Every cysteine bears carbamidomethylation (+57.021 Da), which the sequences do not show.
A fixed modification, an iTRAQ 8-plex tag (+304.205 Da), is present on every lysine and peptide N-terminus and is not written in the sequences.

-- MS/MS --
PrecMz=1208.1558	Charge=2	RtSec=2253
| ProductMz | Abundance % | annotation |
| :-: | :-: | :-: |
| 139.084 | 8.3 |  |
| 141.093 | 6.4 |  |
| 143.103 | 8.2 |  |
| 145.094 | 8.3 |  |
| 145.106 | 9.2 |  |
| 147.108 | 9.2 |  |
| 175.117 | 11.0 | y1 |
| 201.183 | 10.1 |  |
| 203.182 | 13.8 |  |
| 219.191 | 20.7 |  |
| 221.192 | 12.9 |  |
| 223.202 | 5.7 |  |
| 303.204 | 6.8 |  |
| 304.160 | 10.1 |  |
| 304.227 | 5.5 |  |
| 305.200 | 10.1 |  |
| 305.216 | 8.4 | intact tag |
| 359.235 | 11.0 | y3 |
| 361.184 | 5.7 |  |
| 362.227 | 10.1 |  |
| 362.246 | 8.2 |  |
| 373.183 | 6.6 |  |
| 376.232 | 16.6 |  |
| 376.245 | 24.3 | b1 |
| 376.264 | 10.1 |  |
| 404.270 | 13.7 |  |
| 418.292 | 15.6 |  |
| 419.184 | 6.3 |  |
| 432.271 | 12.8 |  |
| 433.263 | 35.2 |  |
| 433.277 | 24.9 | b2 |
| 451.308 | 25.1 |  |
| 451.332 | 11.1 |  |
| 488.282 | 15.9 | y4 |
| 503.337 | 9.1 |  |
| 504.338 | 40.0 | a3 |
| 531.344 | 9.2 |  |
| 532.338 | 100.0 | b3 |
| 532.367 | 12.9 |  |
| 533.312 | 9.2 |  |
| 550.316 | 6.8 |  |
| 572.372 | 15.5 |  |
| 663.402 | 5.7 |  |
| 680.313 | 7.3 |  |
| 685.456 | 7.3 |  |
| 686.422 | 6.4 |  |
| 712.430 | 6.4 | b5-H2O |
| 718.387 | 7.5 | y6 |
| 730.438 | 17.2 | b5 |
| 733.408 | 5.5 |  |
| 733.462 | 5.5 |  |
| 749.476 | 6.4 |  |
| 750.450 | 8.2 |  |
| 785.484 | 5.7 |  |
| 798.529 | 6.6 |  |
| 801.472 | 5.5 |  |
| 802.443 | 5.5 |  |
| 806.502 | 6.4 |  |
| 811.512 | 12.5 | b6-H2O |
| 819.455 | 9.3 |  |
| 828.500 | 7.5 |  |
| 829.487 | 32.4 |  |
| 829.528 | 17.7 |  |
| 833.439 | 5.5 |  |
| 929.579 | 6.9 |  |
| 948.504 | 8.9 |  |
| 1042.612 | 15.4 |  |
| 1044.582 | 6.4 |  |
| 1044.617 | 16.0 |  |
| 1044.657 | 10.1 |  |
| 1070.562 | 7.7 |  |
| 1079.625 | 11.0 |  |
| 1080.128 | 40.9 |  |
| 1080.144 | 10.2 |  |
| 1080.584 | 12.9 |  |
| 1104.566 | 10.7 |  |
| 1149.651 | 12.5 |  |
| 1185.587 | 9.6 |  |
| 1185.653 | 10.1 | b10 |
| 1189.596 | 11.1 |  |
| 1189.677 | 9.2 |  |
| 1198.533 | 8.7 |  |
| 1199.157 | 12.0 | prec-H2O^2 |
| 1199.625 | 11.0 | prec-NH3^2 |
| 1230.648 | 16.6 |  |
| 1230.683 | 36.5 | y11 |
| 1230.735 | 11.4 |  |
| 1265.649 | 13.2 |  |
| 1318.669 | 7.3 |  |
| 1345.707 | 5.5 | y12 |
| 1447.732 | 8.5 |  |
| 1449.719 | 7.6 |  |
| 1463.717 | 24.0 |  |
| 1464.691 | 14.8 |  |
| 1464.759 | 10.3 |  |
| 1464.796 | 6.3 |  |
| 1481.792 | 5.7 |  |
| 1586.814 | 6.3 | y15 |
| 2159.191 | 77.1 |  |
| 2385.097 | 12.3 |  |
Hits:
1. AGVPTVPGSDGLLQTTEEAIR, almost certain
Modifications: only the fixed ones
Calculated mass: 2414.2960 Da
Error: +0.4 ppm
Cleavages seen: 11 of 20
Measured neutral mass: 2414.297 Da
Stretches of unproven order: P4-T5, P7-S9, G11-T15, T16-E17, A19-I20

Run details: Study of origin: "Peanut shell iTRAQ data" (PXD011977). The sample was obtained from Arachis hypogaea. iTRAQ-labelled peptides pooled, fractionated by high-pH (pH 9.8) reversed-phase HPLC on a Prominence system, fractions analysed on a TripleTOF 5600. Sample conditions: run type: fraction series; material: shell; extract: high-pH reversed-phase peptide fraction; itraq channels: mixed treatment conditions. The proteins underwent trypsin digestion. Which instrument? TripleTOF 5600.